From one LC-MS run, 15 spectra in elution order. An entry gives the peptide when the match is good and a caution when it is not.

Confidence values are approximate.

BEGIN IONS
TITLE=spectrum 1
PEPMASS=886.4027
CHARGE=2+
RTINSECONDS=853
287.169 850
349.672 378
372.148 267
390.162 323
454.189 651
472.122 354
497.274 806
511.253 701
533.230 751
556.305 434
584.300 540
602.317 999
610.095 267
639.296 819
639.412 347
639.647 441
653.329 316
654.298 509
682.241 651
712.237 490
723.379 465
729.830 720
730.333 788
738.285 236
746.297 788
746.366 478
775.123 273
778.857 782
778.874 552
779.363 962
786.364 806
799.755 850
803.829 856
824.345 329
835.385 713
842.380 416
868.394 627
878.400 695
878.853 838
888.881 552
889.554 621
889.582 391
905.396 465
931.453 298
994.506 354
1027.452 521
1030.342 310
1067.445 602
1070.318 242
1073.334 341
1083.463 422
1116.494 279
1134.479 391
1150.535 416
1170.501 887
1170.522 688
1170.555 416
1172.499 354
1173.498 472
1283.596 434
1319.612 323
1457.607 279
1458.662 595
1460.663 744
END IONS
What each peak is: 511.25 y5; 1083.46 y11; 1170.50 y12 +S; 1283.60 y13 +I; 778.86 y16++ +VSS; 602.32 b6; 746.37 b8 +SG; 931.45 b10 +GQ; 824.35 y8-NH3; 533.23 y11-H2O++; 584.30 b6-H2O; 786.36 b9-NH3; 1116.49 b12-NH3; 287.17 a3; 779.36 y16++ M+1
Top candidate: SQVSSISGGQSDQGYGSK
Certainty: 0.90
Other candidates: none close
Modified residues: none
Precursor error: -6.3 ppm
Species: Homo sapiens

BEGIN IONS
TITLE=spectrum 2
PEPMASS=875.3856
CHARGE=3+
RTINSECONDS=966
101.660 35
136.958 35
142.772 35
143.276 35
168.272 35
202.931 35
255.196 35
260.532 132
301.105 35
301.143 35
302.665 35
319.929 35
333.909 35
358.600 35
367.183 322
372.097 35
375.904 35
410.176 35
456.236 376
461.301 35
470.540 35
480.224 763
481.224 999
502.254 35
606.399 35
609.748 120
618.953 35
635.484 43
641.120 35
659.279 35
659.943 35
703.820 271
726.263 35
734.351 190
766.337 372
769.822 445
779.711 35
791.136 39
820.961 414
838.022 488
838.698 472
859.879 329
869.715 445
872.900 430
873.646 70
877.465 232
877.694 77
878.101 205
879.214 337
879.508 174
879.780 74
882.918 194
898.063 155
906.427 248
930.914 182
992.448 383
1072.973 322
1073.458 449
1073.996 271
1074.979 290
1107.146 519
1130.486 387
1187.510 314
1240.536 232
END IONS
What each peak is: 766.34 y7; 609.75 y11++; 859.88 y15++; 1187.51 y21++; 480.22 b4; 906.43 b8; 703.82 b12++; 1072.97 b19++; 869.72 precursor-NH3+++
Top candidate: LHDNPLTDENKEHEADTANMSDK
Certainty: 0.90
Other candidates: none close
Modified residues: none
Precursor error: -4.1 ppm
Species: Homo sapiens

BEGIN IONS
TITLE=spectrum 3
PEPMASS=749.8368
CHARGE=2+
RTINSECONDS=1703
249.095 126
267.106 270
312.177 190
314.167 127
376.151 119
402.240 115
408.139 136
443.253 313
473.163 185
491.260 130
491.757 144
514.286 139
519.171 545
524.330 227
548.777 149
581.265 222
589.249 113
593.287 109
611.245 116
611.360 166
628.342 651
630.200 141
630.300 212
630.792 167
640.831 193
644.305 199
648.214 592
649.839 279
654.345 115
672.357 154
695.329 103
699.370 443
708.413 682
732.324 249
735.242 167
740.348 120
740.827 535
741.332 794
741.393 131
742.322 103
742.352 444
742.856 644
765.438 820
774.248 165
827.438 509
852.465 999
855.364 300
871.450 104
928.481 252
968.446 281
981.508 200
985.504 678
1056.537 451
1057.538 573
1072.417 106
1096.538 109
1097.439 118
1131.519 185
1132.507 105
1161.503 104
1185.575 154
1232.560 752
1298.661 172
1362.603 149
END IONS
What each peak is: 695.33 y5; 855.36 y6 +C(cam); 968.45 y7 +L; 1131.52 y8 +Y; 1232.56 y9 +T; 267.11 b2 +HE; 644.31 b5 +TYL; 249.10 b2-H2O; 589.25 b9-H2O++; 740.83 precursor-H2O++; 741.33 precursor-NH3++
Top candidate: HETYLC(cam)YEVER
Certainty: 0.99
Other candidates: none close
Modified residues: carbamidomethylation on C6
Precursor error: +2.1 ppm
Species: Homo sapiens

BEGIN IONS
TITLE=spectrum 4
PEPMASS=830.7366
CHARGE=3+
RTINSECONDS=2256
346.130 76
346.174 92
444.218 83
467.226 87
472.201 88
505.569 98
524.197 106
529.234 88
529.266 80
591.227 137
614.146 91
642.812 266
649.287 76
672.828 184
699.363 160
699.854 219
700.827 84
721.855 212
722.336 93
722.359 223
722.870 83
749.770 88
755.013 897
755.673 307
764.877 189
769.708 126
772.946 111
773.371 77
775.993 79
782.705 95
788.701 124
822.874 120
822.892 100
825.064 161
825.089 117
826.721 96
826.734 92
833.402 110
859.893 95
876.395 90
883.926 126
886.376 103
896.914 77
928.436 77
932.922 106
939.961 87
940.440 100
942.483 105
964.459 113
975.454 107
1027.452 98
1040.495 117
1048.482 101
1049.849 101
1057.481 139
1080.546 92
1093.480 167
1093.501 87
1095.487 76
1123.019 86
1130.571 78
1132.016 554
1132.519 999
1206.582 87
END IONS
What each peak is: 964.46 y9; 1093.50 y10 +E; 1206.58 y11 +L; 721.86 y13++ +VH; 822.89 y15++ +SD; 975.45 y18++ +ASF; 1132.02 y21++ +PSE; 755.01 y21+++; 699.36 b7; 1048.48 b10 +FSD; 642.81 b12++ +VH; 1123.02 y21-H2O++; 825.06 precursor-NH3+++; 472.20 PSEAS internal; 722.36 y13++ M+1; 1132.52 y21++ M+1
Top candidate: KVPSEASFSDVHLEEGESNSLTK
Certainty: 0.90
Other candidates: none close
Modified residues: none
Precursor error: -1.7 ppm
Species: Homo sapiens

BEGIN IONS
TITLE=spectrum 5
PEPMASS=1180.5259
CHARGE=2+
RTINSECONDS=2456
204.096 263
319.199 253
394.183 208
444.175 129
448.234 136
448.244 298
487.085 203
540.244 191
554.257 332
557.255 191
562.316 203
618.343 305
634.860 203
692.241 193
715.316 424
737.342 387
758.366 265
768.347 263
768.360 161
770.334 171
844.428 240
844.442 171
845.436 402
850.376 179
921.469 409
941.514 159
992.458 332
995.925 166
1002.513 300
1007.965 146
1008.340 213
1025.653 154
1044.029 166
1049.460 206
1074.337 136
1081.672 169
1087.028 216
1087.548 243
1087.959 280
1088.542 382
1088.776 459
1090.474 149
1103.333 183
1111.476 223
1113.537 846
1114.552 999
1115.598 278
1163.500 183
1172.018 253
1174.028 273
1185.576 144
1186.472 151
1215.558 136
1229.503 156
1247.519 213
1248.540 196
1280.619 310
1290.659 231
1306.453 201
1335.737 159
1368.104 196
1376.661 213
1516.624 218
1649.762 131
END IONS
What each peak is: 319.20 y3 +TAK; 448.24 y4 +E; 618.34 y6 +GL; 844.44 y8 +PE; 1113.54 y11 +PGD; 444.18 b4; 557.26 b5 +L; 715.32 b7 +GT; 1247.52 b12; 1516.62 b15 +PGD; 768.35 b8-H2O; 1229.50 b12-H2O; 1172.02 precursor-NH3++
Top candidate: EGQELGTADC(cam)SVPGDPEGLETAK
Certainty: 0.90
Other candidates: none close
Modified residues: carbamidomethylation on C10
Precursor error: -4.8 ppm
Species: Homo sapiens

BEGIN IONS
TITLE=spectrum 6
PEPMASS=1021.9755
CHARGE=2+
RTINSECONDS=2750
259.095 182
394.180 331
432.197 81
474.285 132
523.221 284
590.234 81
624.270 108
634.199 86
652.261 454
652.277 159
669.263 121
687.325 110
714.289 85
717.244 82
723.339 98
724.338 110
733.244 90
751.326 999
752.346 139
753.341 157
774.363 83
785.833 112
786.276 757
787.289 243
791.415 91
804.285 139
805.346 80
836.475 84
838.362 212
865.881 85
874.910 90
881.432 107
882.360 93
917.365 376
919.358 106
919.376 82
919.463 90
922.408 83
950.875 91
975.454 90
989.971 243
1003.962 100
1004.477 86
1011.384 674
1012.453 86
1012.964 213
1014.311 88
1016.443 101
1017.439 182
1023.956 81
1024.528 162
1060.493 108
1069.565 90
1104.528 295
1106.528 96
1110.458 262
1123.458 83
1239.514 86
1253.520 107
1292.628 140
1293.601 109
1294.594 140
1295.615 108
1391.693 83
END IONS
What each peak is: 474.29 y4; 919.46 y8; 1104.53 y10 +GQ; 1292.63 y12 +ST; 1391.69 y13 +V; 874.91 y16++ +VEE; 394.18 b3 +M(ox)FV; 523.22 b4 +E; 652.26 b5 +E; 751.33 b6 +V; 838.36 b7 +S; 1253.52 b11; 752.35 y14-NH3++; 774.36 b7-CH4SO; 1060.49 b10-CH4SO; 624.27 a5; 723.34 a6; 989.97 precursor-CH4SO++; 1012.96 precursor-H2O++
Top candidate: M(ox)FVEEVSTGQEC(cam)GVVLDK
Certainty: 0.99
Other candidates: none close
Modified residues: oxidation on M1 and carbamidomethylation on C12
Precursor error: +1.4 ppm
Species: Homo sapiens

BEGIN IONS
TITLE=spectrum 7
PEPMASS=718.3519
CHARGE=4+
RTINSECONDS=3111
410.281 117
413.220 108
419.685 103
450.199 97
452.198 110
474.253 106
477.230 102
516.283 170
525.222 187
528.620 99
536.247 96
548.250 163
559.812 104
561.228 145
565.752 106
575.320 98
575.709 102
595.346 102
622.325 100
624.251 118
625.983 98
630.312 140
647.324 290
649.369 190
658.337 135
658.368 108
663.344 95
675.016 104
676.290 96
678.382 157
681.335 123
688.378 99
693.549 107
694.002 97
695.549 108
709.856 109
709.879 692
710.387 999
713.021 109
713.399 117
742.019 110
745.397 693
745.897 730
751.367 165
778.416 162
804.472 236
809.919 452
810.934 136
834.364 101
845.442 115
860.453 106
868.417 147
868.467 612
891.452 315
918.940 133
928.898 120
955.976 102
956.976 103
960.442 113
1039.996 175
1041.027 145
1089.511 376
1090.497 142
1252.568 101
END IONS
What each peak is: 658.34 y5; 868.47 y7 +PL; 559.81 y9++ +IH; 709.88 y13++; 745.40 y14++ +A; 809.92 y15++ +E; 891.45 y16++ +Y; 955.98 y17++ +E; 742.02 y20+++ +QGQ; 548.25 b5; 647.32 b6 +V; 1089.51 b10; 1252.57 b11 +Y; 804.47 y7-CH4SO; 713.40 y14-CH4SO++; 1040.00 y19-NH3++; 710.39 y13++ M+1; 745.90 y14++ M+1
Top candidate: LATMMVQGQEYEAGGSVIHPLNLHM(ox)K
Certainty: 0.90
Other candidates: none close
Modified residues: oxidation on M25
Precursor error: -4.9 ppm
Species: Homo sapiens

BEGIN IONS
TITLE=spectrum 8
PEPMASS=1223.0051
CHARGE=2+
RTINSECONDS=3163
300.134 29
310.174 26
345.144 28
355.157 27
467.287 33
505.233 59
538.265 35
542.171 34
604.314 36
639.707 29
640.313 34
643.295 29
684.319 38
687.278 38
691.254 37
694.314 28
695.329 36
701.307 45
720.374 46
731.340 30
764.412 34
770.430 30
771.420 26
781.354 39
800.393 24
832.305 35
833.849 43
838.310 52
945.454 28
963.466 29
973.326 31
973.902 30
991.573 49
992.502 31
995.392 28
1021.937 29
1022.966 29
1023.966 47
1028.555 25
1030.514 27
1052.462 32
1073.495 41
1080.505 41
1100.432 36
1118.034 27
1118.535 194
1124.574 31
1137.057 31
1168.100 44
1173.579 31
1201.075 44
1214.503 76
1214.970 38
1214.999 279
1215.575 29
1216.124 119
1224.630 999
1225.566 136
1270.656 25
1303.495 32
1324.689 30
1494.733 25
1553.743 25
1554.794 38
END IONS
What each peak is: 310.17 y2 +YK; 542.17 b4; 973.33 b8; 838.31 b14++; 684.32 y11-H2O++; 1214.50 precursor-NH3++
Top candidate: EC(cam)DHSQTDSLEDEEIEAFYK
Certainty: 0.60
Other candidates: another sequence or form, 0.40

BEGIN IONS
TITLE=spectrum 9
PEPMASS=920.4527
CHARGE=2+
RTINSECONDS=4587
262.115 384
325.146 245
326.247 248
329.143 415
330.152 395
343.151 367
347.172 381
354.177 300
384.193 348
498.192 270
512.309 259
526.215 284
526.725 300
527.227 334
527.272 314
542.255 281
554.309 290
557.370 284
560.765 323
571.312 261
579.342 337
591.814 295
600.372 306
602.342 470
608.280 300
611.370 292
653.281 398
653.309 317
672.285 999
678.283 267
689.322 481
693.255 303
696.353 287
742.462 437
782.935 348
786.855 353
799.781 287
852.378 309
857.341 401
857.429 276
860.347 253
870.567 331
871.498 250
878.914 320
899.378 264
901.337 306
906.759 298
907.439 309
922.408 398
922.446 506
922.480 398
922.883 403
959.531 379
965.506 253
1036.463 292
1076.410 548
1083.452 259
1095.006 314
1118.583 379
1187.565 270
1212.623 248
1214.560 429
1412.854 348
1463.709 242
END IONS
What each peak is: 527.23 y4; 1214.56 y10; 329.14 b3 +VND; 1212.62 b11; 852.38 y7-H2O; 1083.45 y9-H2O
Top candidate: VNDIAILC(cam)AELTGYC(cam)K
Certainty: 0.90
Other candidates: none close
Modified residues: carbamidomethylation on C8 and carbamidomethylation on C15
Precursor error: +0.1 ppm
Species: Homo sapiens

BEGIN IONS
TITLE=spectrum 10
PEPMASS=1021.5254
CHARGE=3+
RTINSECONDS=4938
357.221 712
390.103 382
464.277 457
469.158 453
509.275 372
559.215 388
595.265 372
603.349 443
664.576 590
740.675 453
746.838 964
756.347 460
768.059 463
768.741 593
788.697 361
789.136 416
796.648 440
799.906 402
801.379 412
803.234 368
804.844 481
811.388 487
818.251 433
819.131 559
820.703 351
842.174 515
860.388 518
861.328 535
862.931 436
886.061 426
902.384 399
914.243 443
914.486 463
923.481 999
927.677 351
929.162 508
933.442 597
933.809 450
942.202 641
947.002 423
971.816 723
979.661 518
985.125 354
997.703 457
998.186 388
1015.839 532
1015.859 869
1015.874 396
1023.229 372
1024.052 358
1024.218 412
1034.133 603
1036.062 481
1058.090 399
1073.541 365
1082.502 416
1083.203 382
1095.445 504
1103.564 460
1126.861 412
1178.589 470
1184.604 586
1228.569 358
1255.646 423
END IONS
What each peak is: 595.27 y5; 1082.50 y10; 746.84 y13++ +C(cam)HL; 860.39 y15++ +LN; 464.28 b5-H2O; 1015.84 precursor-NH3+++
Top candidate: APVTLHLDGIVQVLNC(cam)HLSDTAIGMMTR
Certainty: 0.60
Other candidates: VSTSWSPVGAAFNVKPQGSRLDLFGERR picked at isotope +1, 0.10; another sequence or form, 0.30
Different peptides fit this precursor.

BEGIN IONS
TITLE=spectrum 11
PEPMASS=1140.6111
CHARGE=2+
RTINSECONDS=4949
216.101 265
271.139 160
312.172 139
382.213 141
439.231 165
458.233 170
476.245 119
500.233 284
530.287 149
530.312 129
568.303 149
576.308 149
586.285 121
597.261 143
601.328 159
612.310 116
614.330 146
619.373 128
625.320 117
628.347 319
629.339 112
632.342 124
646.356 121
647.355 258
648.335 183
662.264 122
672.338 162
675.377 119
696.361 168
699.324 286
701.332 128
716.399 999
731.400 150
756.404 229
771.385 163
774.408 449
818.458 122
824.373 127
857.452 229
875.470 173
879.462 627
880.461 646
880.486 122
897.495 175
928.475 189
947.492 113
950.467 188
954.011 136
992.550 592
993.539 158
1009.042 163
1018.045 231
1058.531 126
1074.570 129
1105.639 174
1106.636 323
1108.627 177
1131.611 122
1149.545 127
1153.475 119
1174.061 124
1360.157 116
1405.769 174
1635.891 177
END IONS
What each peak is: 716.40 y6; 879.46 y7 +Y; 992.55 y8 +I; 1105.64 y9 +I; 1405.77 y12 +AQT; 646.36 b7; 774.41 b9 +GA; 875.47 b10 +T; 1074.57 b12 +AQ; 601.33 y5-H2O; 1009.04 y20-NH3++; 628.35 b7-H2O; 756.40 b9-H2O; 857.45 b10-H2O; 928.48 b11-H2O; 1131.61 precursor-H2O++; 880.46 y7 M+1
Top candidate: FVAGSLAGATAQTIIYPMEVLK
Certainty: 0.90
Other candidates: none close
Modified residues: none
Precursor error: -7.0 ppm
Species: Homo sapiens

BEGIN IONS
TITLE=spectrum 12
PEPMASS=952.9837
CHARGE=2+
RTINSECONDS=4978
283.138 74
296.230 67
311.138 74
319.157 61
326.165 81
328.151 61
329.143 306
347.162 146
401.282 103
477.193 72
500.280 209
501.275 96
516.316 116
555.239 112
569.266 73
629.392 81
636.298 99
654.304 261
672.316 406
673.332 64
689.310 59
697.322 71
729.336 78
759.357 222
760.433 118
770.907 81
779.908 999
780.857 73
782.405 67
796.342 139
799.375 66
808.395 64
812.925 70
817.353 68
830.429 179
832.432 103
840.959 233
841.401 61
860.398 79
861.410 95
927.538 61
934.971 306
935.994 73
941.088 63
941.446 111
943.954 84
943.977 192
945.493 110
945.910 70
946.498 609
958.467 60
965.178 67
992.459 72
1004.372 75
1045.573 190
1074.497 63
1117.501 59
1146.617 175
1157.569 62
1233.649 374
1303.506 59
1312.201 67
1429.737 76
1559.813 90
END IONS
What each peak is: 401.28 y3 +LIR; 516.32 y4 +D; 629.39 y5 +L; 760.43 y6 +M; 946.50 y8 +DA; 1045.57 y9 +V; 1146.62 y10 +T; 1233.65 y11 +S; 779.91 y14++ +PEV; 830.43 y15++ +T; 347.16 b4; 672.32 b7 +PEV; 759.36 b8 +S; 860.40 b9 +T; 1074.50 b11 +VD; 770.91 y14-H2O++; 329.14 b4-H2O; 555.24 b6-H2O; 654.30 b7-H2O; 941.45 b10-H2O; 943.98 precursor-H2O++; 328.15 TPE internal
Top candidate: TGSTPEVSTVDAMLDLIR
Certainty: 0.99
Other candidates: none close
Modified residues: none
Precursor error: -1.7 ppm
Species: Homo sapiens

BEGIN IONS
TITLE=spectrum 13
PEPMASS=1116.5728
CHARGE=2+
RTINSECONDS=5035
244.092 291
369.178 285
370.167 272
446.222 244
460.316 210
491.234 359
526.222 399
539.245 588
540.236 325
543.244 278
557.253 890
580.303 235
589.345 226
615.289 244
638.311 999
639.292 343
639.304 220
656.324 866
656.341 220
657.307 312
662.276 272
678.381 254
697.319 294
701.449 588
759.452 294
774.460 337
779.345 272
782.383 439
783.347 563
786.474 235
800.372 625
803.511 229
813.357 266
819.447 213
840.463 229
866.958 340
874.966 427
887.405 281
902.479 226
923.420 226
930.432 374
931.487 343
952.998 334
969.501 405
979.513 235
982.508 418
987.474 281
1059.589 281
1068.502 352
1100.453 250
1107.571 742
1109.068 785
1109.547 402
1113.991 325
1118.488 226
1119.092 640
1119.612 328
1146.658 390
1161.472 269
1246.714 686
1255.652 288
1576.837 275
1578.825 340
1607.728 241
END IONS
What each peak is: 460.32 y4; 701.45 y6 +QL; 1246.71 y11; 1576.84 y14 +GSW; 557.25 b5; 656.32 b6 +V; 800.37 b8 +GS; 539.25 b5-H2O; 540.24 b5-NH3; 638.31 b6-H2O; 639.30 b6-NH3; 782.38 b8-H2O; 783.35 b8-NH3; 1107.57 precursor-H2O++
Top candidate: ELENAVGSWTDDLTQLSLLK
Certainty: 0.90
Other candidates: none close
Modified residues: none
Precursor error: -0.5 ppm
Species: Homo sapiens

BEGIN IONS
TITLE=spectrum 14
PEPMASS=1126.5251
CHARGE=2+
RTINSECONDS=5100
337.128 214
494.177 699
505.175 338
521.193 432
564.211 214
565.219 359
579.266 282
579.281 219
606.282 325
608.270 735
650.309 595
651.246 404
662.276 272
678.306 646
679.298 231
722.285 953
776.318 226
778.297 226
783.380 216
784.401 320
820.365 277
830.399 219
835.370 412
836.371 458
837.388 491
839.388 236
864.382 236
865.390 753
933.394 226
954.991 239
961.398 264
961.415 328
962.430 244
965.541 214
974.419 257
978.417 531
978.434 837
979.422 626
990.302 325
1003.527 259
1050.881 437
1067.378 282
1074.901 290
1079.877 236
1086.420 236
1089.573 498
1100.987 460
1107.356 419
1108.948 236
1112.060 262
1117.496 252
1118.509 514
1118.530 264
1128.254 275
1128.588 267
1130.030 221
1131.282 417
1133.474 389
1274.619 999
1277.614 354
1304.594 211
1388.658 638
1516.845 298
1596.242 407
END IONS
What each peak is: 564.21 y5; 651.25 y6 +S; 722.29 y7 +A; 835.37 y8 +L; 1274.62 y13; 1388.66 y14 +N; 494.18 b3 +C(cam)WF; 678.31 b5 +LA; 864.38 b6 +W; 978.43 b7 +N; 1304.59 b11; 961.40 b7-NH3; 650.31 a5; 1117.50 precursor-H2O++
Top candidate: C(cam)WFLAWNPAGTLLASC(cam)GGDR
Certainty: 0.90
Other candidates: none close
Modified residues: carbamidomethylation on C1 and carbamidomethylation on C16
Precursor error: +2.4 ppm
Species: Homo sapiens

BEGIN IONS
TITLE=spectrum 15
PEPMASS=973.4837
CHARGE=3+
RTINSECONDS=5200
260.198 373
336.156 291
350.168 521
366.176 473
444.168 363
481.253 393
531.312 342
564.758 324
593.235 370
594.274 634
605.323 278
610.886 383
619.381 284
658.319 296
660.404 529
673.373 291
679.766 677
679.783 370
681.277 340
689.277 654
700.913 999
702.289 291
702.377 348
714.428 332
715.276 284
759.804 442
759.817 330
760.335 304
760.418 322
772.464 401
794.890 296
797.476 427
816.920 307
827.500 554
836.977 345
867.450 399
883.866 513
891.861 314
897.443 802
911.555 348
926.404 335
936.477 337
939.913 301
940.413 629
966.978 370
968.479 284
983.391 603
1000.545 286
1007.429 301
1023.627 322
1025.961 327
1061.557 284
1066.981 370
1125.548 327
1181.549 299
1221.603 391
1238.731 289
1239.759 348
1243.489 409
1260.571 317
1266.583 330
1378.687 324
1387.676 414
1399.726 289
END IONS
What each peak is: 260.20 y2 +LK; 660.40 y5 +TWL; 797.48 y6 +H; 1023.63 y8 +LL; 619.38 y10++ +TL; 700.91 y11++ +Y; 897.44 y22+++; 366.18 b3 +DLH; 983.39 b8; 759.82 b13++; 891.86 b15++ +YT; 679.77 b11-H2O++; 715.28 b12-H2O++; 939.91 b16-NH3++; 336.16 AYT internal; 940.41 b16-NH3++ M+1
Top candidate: DLHLDC(cam)DNYTEAAYTLLLHTWLLK
Certainty: 0.90
Other candidates: none close
Modified residues: carbamidomethylation on C6
Precursor error: -0.9 ppm
Species: Homo sapiens

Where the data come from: The sample was sourced from Homo sapiens. Digestion of the proteins employed trypsin. What were the spectra measured on? autoflex.